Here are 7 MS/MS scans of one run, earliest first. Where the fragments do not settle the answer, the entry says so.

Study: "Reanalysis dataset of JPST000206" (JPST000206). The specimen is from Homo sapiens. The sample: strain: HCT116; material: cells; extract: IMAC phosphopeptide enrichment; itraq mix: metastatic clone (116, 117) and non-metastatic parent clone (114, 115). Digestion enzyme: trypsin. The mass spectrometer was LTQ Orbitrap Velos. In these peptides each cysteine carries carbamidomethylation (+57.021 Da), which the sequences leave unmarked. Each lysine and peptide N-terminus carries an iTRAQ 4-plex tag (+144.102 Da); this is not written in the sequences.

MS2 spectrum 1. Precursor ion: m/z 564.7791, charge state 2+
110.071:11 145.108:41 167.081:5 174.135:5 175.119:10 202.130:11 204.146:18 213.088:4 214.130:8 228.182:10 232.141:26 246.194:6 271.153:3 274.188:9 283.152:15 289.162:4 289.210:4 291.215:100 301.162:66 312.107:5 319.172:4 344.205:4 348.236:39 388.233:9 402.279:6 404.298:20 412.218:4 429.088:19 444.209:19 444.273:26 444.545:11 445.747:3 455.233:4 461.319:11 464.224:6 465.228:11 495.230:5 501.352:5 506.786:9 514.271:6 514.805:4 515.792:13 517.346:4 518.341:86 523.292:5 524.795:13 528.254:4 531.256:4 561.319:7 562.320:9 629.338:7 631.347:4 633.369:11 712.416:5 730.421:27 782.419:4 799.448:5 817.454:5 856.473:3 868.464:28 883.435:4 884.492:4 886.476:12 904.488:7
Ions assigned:
y1 291.215
y2 404.298
y3 461.319
y4 518.341
y5 633.369
y6 730.421
b1 232.141
y1-17 274.188
y6-18 712.416
y7-98 799.448
b2-98 301.162
a1 204.146
precursor-98(2+) 515.792
int PD 213.088
cleaved tag 145.108
Match: SS(ph)PDGGLK 50%; S(ph)SPDGGLK 45%
Taxon: Homo sapiens

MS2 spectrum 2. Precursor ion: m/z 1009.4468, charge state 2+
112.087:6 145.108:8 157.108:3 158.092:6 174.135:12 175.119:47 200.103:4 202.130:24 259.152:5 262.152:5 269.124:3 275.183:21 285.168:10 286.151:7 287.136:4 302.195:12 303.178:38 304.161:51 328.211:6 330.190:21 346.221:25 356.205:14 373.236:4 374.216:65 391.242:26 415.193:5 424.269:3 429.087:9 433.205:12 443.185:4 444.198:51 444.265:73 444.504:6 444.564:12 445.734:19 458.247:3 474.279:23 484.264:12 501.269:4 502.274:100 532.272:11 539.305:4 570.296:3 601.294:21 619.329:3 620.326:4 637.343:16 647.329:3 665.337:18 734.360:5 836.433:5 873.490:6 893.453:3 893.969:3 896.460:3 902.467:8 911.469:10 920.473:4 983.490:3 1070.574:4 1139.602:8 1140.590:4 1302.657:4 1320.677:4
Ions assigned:
y1 175.119
y2 304.161
y3 433.205
y4 532.272
b1 202.130
b2 303.178
b3 374.216
b4 502.274
b5 665.337
y1-18 157.108
y1-17 158.092
y2-18 286.151
y2-17 287.136
y3-18 415.193
y5-98 601.294
y6-98 873.490
b2-18 285.168
b3-18 356.205
b4-18 484.264
b5-18 647.329
b6-98 734.360
a1 174.135
a2 275.183
a3 346.221
a4 474.279
a5 637.343
int AQ 200.103
Imm-R-17 112.087
cleaved tag 145.108
Match: GTAQYS(ph)SQKS(ph)VEER 60%; GTAQYSS(ph)QKS(ph)VEER 35%
Taxon: Homo sapiens

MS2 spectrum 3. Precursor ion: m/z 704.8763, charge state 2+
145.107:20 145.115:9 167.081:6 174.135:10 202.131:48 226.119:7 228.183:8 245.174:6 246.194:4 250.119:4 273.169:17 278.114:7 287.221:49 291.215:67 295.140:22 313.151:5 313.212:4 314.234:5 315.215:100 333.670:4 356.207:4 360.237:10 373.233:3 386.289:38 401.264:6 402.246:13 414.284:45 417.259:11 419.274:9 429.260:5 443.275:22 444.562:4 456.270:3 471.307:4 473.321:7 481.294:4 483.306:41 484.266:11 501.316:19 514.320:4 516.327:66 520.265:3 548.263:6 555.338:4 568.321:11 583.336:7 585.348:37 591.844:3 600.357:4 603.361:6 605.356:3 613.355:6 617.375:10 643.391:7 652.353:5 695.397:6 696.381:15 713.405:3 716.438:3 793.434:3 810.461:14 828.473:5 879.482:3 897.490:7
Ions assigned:
y1 291.215
y2 419.274
y3 516.327
b1 202.131
b2 315.215
b3 414.284
b4 501.316
y2-18 401.264
y2-17 402.246
y4-98 585.348
y5-98 713.405
y6-98 810.461
y7-98 897.490
b4-18 483.306
a1 174.135
a2 287.221
a3 386.289
a4 473.321
int PQ 226.119
int SPQ-18 295.140
int SPQ 313.151
Match: GLVSPQS(ph)PQK 95%; GLVS(ph)PQSPQK 5%
Theoretical neutral mass: 1407.7367 Da
Taxon: Homo sapiens
Order not fixed by the main ion series: P5-S7

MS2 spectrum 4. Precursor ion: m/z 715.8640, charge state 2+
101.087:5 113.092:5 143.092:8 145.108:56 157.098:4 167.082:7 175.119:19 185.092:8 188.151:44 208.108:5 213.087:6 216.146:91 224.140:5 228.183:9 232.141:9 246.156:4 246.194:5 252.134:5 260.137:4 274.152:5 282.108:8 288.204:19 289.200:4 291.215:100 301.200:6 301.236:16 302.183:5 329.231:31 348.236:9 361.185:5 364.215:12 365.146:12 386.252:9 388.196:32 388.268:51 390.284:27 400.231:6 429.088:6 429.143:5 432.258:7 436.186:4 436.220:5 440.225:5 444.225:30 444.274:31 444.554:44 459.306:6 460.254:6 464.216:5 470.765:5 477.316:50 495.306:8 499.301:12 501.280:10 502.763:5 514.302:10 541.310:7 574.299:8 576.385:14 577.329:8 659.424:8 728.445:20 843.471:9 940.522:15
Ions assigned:
y1 291.215
y2 390.284
y3 477.316
y4 576.385
b1 216.146
b2 329.231
b4 541.310
y3-18 459.306
y5-64 659.424
y8-98(2+) 502.763
a1 188.151
a2 301.236
cleaved tag 145.108
Match: ALPDS(ph)M(ox)VSVK 99%
Theoretical neutral mass: 1429.7132 Da
Taxon: Homo sapiens
Order not fixed by the main ion series: P3-D4, S5-M6

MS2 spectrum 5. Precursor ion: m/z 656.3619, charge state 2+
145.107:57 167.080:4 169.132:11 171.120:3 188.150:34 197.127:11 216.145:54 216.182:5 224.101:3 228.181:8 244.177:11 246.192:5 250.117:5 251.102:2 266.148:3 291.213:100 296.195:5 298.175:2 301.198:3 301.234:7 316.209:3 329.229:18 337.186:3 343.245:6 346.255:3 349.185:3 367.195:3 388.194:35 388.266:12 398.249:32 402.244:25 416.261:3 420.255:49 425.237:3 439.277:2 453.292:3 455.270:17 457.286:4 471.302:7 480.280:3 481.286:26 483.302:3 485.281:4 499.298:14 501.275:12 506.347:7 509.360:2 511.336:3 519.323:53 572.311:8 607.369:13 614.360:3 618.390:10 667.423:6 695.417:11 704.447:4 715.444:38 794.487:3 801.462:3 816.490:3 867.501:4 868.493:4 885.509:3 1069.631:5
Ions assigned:
y1 291.213
y2 420.255
y3 519.323
y4 618.390
y5 715.444
y6 816.490
b1 216.145
b2 329.229
y2-18 402.244
y7-98 885.509
b3-98 398.249
b4-98 499.298
b6-98 695.417
b7-98 794.487
a1 188.150
a2 301.234
precursor-98(2+) 607.369
int PV-28 169.132
int PV 197.127
int PVV 296.195
int TPV 298.175
int PVVE 425.237
cleaved tag 145.107
Match: ALS(ph)TPVVEK 60%; ALST(ph)PVVEK 40%
Taxon: Homo sapiens

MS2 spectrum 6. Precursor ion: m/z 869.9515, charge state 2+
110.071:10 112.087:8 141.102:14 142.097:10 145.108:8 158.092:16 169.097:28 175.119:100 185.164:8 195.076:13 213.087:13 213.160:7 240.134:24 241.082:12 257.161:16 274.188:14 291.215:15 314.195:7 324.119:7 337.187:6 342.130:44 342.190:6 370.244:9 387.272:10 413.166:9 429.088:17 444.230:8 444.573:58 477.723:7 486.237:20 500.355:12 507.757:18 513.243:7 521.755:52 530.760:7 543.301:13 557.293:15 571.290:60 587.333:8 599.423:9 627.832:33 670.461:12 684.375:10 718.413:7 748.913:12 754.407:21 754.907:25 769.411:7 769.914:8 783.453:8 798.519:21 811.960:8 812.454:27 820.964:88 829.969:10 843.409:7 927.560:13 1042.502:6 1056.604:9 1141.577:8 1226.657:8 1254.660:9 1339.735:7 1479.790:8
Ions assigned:
y1 175.119
y2 274.188
y3 387.272
y4 500.355
y5 599.423
y6 670.461
y7 798.519
y8 927.560
y9 1056.604
y1-17 158.092
y2-17 257.161
y3-17 370.244
b2-98 342.190
b6-98 843.409
b7-98(2+) 486.237
b8-98 1042.502
b8-98(2+) 521.755
b9-98 1141.577
b9-98(2+) 571.290
b10-98 1254.660
b10-98(2+) 627.832
b11-98(2+) 684.375
precursor-98(2+) 820.964
int VL-28 185.164
int VL 213.160
Imm-R-17 112.087
cleaved tag 145.108
Match: S(ph)QSREEQAVLLVR 55%; SQS(ph)REEQAVLLVR 45%
Taxon: Homo sapiens

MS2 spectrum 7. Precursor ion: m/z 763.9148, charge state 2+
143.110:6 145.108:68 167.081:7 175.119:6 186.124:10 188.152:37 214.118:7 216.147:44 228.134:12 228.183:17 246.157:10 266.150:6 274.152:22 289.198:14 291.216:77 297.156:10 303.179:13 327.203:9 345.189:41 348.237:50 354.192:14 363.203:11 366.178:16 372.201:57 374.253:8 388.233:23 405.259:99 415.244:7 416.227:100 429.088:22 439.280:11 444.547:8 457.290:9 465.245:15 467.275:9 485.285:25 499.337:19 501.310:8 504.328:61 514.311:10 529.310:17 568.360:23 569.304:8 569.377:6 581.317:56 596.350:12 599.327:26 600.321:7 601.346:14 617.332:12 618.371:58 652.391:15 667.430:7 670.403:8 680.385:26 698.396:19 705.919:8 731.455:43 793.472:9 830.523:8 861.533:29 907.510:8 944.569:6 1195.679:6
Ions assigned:
y1 291.216
y2 348.237
y3 405.259
y4 504.328
y5 618.371
y6 731.455
y7 830.523
y8 944.569
b1 216.147
b2 303.179
y3-17 388.233
y5-17 601.346
b3-98 372.201
b4-98 485.285
b5-98 599.327
b6-98 698.396
a1 188.152
int NV-28 186.124
int NV 214.118
int LN 228.134
int LNV 327.203
cleaved tag 145.108
Match: ASS(ph)LNVLNVGGK 99%
Theoretical neutral mass: 1525.8109 Da
Order not fixed by the main ion series: S3-L4